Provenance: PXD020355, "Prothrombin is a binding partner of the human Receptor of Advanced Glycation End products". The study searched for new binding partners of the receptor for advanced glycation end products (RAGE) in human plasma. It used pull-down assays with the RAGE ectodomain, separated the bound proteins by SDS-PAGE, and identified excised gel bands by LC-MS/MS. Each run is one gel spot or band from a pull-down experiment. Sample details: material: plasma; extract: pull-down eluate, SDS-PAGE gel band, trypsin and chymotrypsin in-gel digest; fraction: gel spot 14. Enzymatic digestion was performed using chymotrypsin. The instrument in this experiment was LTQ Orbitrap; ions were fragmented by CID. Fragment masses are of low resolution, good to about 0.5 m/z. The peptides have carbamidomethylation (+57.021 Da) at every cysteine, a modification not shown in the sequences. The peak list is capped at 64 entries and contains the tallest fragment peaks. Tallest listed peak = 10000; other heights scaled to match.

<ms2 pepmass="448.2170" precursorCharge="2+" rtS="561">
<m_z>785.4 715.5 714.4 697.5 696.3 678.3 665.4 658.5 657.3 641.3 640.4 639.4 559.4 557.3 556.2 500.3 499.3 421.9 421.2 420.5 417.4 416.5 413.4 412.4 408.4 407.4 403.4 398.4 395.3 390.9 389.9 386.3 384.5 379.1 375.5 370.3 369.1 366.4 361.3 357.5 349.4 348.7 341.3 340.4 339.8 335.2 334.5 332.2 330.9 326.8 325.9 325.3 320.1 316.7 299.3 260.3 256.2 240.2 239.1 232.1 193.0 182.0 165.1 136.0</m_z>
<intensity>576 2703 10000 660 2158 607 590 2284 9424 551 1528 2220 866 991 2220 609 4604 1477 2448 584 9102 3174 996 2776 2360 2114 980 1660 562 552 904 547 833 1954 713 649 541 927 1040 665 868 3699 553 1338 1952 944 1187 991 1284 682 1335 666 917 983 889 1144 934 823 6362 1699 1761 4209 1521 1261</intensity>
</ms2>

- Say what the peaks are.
  182.0	y1
239.1	y2
256.2	b2
370.3	b4
499.3	b5
556.2	b6
657.3	b7
714.4	b8
696.3	b8-H2O
136.0	imm(Y)
500.3	b5 iso1
557.3	b6 iso1
658.5	b7 iso1
715.5	b8 iso1

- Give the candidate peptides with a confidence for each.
  VRGGEGTGY
Probability: 99%

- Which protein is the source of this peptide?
  Histidine-rich glycoprotein (HRG, P04196), residues 186 to 194.

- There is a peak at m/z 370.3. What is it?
  The peak at m/z 370.3 is the ion b4, which here means the first 4 residues (VRGG), charge 1+.

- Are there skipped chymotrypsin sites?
  Count: 0.